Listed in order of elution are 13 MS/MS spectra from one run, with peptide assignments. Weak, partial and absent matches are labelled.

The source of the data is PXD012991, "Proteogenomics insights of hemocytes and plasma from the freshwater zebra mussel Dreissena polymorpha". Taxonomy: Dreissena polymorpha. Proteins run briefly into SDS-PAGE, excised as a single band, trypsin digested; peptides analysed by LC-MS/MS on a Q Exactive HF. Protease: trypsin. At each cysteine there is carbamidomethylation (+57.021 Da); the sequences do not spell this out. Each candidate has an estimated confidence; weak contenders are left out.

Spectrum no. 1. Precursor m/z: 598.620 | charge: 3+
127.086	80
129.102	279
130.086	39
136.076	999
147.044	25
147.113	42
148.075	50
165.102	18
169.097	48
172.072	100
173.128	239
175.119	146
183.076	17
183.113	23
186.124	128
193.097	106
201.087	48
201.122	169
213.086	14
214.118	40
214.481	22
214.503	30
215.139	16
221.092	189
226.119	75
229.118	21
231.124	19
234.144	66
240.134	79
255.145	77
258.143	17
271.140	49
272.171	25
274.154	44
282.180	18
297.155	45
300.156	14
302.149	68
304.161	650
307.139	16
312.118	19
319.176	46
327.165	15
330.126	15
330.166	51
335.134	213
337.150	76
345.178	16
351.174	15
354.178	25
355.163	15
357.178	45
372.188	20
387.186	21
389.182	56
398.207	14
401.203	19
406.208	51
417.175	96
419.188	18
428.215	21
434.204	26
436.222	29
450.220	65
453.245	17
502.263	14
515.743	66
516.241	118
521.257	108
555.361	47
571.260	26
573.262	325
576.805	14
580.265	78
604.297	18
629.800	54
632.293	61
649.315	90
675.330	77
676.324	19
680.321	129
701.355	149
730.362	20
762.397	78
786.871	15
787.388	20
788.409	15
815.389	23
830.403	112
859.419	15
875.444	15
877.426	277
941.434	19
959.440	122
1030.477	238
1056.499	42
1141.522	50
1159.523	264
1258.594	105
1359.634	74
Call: YGNVTVEAEEKGPDER as its M+1 isotope (confidence 99%)
Formula: C75H117N21O30
Neutral mass: 1792.838 Da (M+1 peak)
Peaks accounted for: 175.119 y1 | 304.161 y2 | 419.188 y3 | 516.241 y4 | 573.262 y5 | 701.355 y6 | 830.403 y7 | 959.440 y8 | 1030.477 y9 | 515.743 y9++ | 1159.523 y10 | 580.265 y10++ | 1258.594 y11 | 629.800 y11++ | 1359.634 y12 | 680.321 y12++ | 786.871 y14++ | 815.389 y15++ | 221.092 b2 | 335.134 b3 | 434.204 b4 | 941.434 y8-H2O | 1141.522 y10-H2O | 571.260 y10-H2O++ | 417.175 b4-NH3 | 193.097 a2 | 307.139 a3 | 406.208 a4 | 172.072 internal GN | 173.128 internal VT-CO | 183.076 internal EA-H2O | 183.113 internal VT-H2O | 186.124 internal KG | 201.087 internal EA | 201.122 internal VT | 213.086 internal PD | 214.118 internal NV | 229.118 internal VE | 240.134 internal EK-H2O | 258.143 internal EK | 271.140 internal GNV | 300.156 internal VEA | 330.166 internal TVE | 372.188 internal GNVT | 387.186 internal EEK | 401.203 internal TVEA | 136.076 immonium Y

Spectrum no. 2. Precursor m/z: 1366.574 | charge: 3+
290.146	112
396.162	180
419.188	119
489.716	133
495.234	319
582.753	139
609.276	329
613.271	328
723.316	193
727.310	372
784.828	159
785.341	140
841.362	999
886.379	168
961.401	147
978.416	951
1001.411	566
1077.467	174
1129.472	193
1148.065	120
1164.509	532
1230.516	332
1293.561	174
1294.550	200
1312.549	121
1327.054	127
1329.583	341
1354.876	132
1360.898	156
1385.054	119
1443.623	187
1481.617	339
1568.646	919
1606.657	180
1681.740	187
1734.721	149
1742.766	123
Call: HSGNVNNYDQTVNYQCEGNGYISGMESVHNNGHEDR as its M+2 isotope (confidence 85%) / HSGNVNNYDQTVNYQCEGN(deam)GYISGMESVHNNGHEDR as its M+1 isotope (confidence 10%)
The extra dalton could be deamidation or an isotope peak.
Formula: C166H243N55O64S2
Neutral mass: 4096.700 Da (M+2 peak)
Peaks accounted for for the leading candidate: 290.146 y2 | 419.188 y3 | 613.271 y5 | 727.310 y6 | 841.362 y7 | 978.416 y8 | 489.716 y8++ | 1077.467 y9 | 1164.509 y10 | 582.753 y10++ | 1293.561 y11 | 1481.617 y13 | 1568.646 y14 | 784.828 y14++ | 1681.740 y15 | 1327.054 y23++ | 396.162 b4 | 495.234 b5 | 609.276 b6 | 723.316 b7 | 886.379 b8 | 1001.411 b9 | 1129.472 b10 | 1230.516 b11 | 1329.583 b12 | 1443.623 b13 | 1734.721 b15 | 961.401 y8-NH3 | 1312.549 b12-NH3

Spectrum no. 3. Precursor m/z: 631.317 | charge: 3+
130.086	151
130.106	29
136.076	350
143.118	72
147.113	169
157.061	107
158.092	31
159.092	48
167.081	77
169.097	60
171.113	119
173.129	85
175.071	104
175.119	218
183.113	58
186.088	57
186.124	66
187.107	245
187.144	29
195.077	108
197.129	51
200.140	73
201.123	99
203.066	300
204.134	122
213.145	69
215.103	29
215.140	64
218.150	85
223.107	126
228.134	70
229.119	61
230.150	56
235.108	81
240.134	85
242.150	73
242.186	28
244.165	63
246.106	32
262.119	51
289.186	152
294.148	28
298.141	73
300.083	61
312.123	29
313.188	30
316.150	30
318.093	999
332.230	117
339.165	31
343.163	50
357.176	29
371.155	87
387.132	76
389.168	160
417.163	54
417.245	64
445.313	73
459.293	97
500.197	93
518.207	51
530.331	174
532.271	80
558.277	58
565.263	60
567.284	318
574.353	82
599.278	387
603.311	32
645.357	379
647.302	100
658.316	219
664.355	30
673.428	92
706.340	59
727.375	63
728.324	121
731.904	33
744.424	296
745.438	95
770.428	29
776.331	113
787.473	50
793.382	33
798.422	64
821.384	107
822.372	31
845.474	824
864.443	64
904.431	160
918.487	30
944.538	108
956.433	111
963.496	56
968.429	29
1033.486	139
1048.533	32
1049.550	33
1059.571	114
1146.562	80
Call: QM(ox)QLNILEKEDDLER as its M+2 isotope (confidence 80%) / QM(ox)QLN(deam)ILEKEDDLER as its M+1 isotope (confidence 5%)
The extra dalton could be deamidation or an isotope peak.
Neutral mass: 1890.929 Da (M+2 peak)
Peaks accounted for for the leading candidate: 175.119 y1 | 417.245 y3 | 532.271 y4 | 647.302 y5 | 776.331 y6 | 904.431 y7 | 1033.486 y8 | 1146.562 y9 | 158.092 y1-NH3 | 565.263 y9-NH3++ | 387.132 b3-NH3 | 567.284 b5-CH4SO

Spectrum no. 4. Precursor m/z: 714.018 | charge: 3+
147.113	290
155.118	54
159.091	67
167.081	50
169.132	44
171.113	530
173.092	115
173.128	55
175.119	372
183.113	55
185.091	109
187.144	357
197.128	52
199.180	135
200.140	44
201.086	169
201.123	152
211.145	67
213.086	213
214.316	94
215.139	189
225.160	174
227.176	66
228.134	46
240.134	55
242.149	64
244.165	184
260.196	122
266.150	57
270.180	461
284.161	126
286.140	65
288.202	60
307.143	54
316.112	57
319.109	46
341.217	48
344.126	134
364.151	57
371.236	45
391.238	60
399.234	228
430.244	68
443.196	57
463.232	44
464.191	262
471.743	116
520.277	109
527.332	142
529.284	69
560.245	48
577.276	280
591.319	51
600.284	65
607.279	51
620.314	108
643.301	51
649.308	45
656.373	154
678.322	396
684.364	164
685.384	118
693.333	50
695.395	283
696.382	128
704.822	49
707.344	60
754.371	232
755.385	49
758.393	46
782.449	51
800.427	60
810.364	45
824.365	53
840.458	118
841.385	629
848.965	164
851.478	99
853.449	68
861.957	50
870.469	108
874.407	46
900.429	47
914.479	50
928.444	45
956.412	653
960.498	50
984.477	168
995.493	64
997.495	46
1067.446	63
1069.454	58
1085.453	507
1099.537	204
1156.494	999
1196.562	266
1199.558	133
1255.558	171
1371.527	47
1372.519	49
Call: RLEKPSACPDMVYAEMLK as its M+2 isotope (confidence 99%)
Formula: C92H152N24O28S3
Neutral mass: 2139.032 Da (M+2 peak)
Peaks accounted for: 147.113 y1 | 260.196 y2 | 391.238 y3 | 520.277 y4 | 591.319 y5 | 754.371 y6 | 853.449 y7 | 984.477 y8 | 1196.562 y10 | 399.234 b3 | 527.332 b4 | 782.449 b7 | 471.743 b8++ | 643.301 b11++ | 874.407 b15++ | 463.232 b8-NH3++ | 371.236 a3 | 707.344 precursor-H2O+++

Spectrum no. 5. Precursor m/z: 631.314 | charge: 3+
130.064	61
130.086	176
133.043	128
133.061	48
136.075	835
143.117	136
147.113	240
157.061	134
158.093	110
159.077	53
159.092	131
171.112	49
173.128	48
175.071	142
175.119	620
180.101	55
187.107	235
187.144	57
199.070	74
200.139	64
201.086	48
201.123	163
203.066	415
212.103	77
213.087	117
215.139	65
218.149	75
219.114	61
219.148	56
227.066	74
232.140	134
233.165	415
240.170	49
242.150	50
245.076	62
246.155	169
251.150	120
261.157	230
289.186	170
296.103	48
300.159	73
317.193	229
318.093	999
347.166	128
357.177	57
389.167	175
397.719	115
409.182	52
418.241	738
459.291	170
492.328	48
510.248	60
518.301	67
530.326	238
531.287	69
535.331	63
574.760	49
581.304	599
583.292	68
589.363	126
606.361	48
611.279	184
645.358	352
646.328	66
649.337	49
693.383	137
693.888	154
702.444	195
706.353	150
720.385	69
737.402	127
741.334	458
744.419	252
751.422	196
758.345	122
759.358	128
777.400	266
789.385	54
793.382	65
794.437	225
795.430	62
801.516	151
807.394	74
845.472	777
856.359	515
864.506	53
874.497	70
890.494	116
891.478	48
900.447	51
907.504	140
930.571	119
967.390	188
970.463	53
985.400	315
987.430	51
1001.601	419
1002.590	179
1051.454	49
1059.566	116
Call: K(carb)LLHMAGIEDCYTAAR (confidence 85%) / (carb)-KLLHMAGIEDCYTAAR (confidence 5%)
Same sequence; the site is what is uncertain.
Formula: C80H130N24O25S2
Neutral mass: 1890.920 Da
Peaks accounted for for the leading candidate: 175.119 y1 | 246.155 y2 | 317.193 y3 | 418.241 y4 | 581.304 y5 | 741.334 y6 | 856.359 y7 | 985.400 y8 | 535.331 b4 | 737.402 b6 | 794.437 b7 | 397.719 b7++ | 907.504 b8 | 158.093 y1-NH3 | 967.390 y8-H2O | 518.301 b4-NH3 | 649.337 b5-NH3 | 720.385 b6-NH3 | 777.400 b7-NH3 | 890.494 b8-NH3 | 242.150 internal AGI | 133.043 immonium C(cam) | 136.075 immonium Y

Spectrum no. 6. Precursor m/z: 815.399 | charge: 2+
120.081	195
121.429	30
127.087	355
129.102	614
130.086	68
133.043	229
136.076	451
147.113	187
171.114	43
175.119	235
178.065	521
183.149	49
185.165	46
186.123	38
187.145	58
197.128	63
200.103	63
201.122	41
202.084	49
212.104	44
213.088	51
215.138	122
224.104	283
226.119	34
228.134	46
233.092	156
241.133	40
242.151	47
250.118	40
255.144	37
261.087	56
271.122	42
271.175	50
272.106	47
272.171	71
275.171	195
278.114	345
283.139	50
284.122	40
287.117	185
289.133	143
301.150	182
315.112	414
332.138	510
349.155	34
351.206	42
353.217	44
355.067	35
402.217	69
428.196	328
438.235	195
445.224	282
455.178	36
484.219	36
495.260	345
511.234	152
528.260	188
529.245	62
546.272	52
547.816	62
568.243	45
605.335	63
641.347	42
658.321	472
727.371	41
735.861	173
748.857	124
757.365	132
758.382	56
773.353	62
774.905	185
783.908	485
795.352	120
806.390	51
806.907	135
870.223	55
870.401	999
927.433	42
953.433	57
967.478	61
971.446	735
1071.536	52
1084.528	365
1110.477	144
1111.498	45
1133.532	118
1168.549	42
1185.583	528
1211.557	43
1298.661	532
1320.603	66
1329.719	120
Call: CK(carb)LTITPDYGYGAK (confidence 90%)
Formula: C72H112N18O23S
Neutral mass: 1628.783 Da
Peaks accounted for: 147.113 y1 | 275.171 y3 | 438.235 y4 | 495.260 y5 | 658.321 y6 | 773.353 y7 | 870.401 y8 | 971.446 y9 | 1084.528 y10 | 1185.583 y11 | 1298.661 y12 | 332.138 b2 | 445.224 b3 | 546.272 b4 | 129.102 y1-H2O | 130.086 y1-NH3 | 201.122 y2-NH3 | 953.433 y9-H2O | 1168.549 y11-NH3 | 315.112 b2-NH3 | 428.196 b3-NH3 | 528.260 b4-H2O | 529.245 b4-NH3 | 641.347 b5-H2O | 133.043 a1 | 806.390 precursor-H2O++ | 187.145 internal LT-CO | 197.128 internal LT-H2O | 213.088 internal PD | 215.138 internal LT | 278.114 internal GYG | 136.076 immonium Y

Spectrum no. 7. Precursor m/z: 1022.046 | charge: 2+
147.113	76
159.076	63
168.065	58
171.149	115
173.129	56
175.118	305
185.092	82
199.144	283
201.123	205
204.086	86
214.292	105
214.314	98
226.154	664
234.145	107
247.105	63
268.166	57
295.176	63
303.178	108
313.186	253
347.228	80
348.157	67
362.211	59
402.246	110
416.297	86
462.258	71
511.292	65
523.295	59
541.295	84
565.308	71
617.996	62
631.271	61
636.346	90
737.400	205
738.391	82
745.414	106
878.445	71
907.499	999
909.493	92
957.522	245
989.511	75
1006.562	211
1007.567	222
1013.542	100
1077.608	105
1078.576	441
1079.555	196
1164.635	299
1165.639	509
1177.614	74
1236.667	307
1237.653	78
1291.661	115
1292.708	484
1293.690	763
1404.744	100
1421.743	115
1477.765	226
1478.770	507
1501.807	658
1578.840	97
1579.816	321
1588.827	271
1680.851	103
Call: VVYTTGQ(deam)GASAVGLTAYVQR as its M+1 isotope (confidence 55%) / VVYTTGQGASAVGLTAYVQR as its M+2 isotope (confidence 35%)
The extra dalton could be deamidation or an isotope peak.
Neutral mass: 2042.077 Da (M+1 peak)
Peaks accounted for for the leading candidate: 175.118 y1 | 303.178 y2 | 402.246 y3 | 565.308 y4 | 636.346 y5 | 737.400 y6 | 907.499 y8 | 1006.562 y9 | 1077.608 y10 | 1164.635 y11 | 1292.708 y13 | 1421.743 y14 | 1478.770 y15 | 1579.816 y16 | 1680.851 y17 | 199.144 b2 | 362.211 b3 | 1477.765 b16 | 171.149 a2 | 1007.567 y9 isotope | 1165.639 y11 isotope

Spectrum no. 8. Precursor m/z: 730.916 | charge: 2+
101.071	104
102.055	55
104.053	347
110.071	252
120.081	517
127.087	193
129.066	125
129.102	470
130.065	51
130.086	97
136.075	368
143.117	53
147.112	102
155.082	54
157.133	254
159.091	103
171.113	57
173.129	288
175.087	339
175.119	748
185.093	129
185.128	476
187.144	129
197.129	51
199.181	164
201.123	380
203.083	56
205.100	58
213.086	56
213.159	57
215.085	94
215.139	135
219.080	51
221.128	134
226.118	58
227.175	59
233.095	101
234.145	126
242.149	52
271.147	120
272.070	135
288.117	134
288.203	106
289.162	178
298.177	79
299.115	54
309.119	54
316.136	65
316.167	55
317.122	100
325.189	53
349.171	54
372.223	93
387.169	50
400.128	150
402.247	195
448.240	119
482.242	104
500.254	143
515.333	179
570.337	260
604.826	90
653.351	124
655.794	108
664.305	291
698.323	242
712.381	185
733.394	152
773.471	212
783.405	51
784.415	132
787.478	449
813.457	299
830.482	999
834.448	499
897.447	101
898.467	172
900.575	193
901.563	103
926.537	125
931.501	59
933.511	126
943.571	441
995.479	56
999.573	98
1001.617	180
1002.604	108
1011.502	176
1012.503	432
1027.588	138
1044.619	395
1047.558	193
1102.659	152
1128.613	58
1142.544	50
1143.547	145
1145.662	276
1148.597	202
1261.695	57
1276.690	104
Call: LAMTTLGSK(carb)IINR (confidence 90%)
Formula: C62H113N19O19S
Neutral mass: 1459.817 Da
Peaks accounted for: 175.119 y1 | 289.162 y2 | 402.247 y3 | 515.333 y4 | 773.471 y6 | 830.482 y7 | 943.571 y8 | 1044.619 y9 | 1145.662 y10 | 1276.690 y11 | 185.128 b2 | 316.167 b3 | 813.457 y7-NH3 | 926.537 y8-NH3 | 1027.588 y9-NH3 | 500.254 b5-H2O | 157.133 a2 | 372.223 internal SK(carb)I | 104.053 immonium M

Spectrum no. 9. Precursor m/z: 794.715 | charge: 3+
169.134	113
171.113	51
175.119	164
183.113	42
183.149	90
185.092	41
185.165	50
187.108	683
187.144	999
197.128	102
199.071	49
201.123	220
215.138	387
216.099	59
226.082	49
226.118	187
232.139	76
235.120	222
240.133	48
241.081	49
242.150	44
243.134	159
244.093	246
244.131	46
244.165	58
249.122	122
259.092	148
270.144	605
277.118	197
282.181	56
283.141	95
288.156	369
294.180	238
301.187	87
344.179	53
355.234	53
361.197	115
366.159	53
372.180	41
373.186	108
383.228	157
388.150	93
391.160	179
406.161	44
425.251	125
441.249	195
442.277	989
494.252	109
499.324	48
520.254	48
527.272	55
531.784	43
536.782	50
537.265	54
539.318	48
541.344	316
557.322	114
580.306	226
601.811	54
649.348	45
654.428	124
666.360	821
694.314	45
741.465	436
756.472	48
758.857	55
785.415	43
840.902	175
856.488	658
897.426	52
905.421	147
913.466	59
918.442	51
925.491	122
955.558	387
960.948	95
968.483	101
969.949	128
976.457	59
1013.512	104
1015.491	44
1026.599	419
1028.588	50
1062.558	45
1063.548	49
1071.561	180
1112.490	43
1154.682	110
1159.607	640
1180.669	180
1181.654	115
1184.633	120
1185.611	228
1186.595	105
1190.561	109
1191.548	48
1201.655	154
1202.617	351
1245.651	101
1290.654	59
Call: no peptide assigned
Neutral mass: 2381.123 Da

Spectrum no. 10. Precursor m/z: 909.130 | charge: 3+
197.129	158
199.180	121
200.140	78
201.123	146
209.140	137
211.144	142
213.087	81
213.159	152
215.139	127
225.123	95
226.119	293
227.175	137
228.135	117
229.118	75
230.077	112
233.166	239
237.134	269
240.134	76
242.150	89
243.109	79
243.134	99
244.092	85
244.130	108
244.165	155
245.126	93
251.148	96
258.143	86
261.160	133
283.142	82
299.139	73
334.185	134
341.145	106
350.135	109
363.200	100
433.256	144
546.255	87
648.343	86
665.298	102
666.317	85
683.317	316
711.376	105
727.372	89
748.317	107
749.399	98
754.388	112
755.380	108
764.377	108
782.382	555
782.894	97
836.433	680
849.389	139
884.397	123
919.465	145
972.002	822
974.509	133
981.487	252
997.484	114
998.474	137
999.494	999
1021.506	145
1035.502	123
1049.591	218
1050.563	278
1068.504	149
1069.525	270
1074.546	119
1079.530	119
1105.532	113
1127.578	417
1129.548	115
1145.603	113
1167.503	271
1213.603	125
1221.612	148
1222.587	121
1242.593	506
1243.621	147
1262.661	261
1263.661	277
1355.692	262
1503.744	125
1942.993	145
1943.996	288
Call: EGYPVHVPLETFLDKYSCLLTSR as its M+1 isotope (confidence 99%)
Formula: C124H190N30O37S
Neutral mass: 2724.368 Da (M+1 peak)
Peaks accounted for: 363.200 y3 | 749.399 y6 | 836.433 y7 | 999.494 y8 | 1127.578 y9 | 1242.593 y10 | 1355.692 y11 | 1942.993 y16 | 972.002 y16++ | 350.135 b3 | 546.255 b5 | 683.317 b6 | 782.382 b7 | 1222.587 b11 | 1068.504 b18++ | 245.126 y2-NH3 | 981.487 y8-H2O | 665.298 b6-H2O | 764.377 b7-H2O | 974.509 b9-H2O | 754.388 a7 | 197.129 internal PV | 199.180 internal LL-CO | 201.123 internal LD-CO | 209.140 internal VH-CO | 211.144 internal PL | 215.139 internal LT | 225.123 internal LE-H2O | 227.175 internal LL | 229.118 internal LD | 233.166 internal FL-CO | 237.134 internal VH | 243.134 internal LE | 244.130 internal DK | 261.160 internal FL | 334.185 internal PVH | 433.256 internal PVHV | 1943.996 y16 isotope

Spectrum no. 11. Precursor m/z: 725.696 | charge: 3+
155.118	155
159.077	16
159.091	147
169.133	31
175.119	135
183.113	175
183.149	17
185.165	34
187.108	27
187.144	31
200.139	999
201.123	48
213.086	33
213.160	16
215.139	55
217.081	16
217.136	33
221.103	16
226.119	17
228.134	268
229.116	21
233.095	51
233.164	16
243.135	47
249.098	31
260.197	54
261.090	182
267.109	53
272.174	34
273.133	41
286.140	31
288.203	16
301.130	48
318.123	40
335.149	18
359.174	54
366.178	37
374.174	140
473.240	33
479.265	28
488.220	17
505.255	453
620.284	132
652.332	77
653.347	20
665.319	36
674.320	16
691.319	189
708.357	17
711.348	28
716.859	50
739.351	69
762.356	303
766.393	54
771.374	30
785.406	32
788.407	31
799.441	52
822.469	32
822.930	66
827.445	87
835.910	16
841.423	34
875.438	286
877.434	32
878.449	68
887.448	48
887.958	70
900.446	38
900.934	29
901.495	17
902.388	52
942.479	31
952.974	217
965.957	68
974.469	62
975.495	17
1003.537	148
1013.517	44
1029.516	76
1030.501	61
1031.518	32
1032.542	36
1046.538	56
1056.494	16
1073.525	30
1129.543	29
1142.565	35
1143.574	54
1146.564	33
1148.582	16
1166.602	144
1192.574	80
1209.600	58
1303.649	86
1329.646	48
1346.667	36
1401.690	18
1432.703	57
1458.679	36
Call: unknown
Neutral mass: 2174.066 Da

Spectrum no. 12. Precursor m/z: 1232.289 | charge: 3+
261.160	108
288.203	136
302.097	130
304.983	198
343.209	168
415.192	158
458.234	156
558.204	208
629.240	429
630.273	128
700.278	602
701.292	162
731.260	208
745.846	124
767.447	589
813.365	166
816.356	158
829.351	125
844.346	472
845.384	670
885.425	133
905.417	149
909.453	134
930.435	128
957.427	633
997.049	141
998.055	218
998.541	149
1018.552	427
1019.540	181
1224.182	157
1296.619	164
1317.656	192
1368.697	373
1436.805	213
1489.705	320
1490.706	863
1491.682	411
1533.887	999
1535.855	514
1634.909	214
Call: EGDYEHIIPLCTDEICITPPTHFQQLALLLR as its M+2 isotope (confidence 60%)
Neutral mass: 3693.845 Da (M+2 peak)
Peaks accounted for: 288.203 y2 | 1533.887 y13 | 767.447 y13++ | 1634.909 y14 | 1368.697 y23++ | 302.097 b3 | 731.260 b6 | 844.346 b7 | 957.427 b8

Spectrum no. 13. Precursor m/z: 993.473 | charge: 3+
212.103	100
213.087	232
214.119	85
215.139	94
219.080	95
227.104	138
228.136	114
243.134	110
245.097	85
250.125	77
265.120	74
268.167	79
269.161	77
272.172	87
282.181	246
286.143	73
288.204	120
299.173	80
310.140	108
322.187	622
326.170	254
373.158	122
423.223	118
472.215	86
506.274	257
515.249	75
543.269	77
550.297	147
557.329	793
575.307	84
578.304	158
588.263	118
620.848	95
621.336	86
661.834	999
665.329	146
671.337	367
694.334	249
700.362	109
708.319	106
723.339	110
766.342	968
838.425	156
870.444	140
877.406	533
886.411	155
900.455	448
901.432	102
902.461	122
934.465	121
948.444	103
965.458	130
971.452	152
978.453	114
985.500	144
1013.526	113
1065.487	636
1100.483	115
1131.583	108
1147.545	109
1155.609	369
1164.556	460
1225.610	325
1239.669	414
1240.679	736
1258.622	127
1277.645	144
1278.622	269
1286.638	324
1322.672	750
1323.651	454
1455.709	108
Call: DNEPM(ox)QVACIQLVN(deam)ALVSTPDDLDFR as its M+1 isotope (confidence 65%) / DNEPM(ox)QVACIQLVNALVSTPDDLDFR as its M+2 isotope (confidence 15%)
The extra dalton could be deamidation or an isotope peak.
Neutral mass: 2977.397 Da (M+1 peak)
Peaks accounted for for the leading candidate: 322.187 y2 | 550.297 y4 | 665.329 y5 | 877.406 y7 | 978.453 y8 | 1065.487 y9 | 1164.556 y10 | 1277.645 y11 | 838.425 y15++ | 902.461 y16++ | 766.342 b7-CH4SO | 299.173 internal QVA | 373.158 internal PM(ox)Q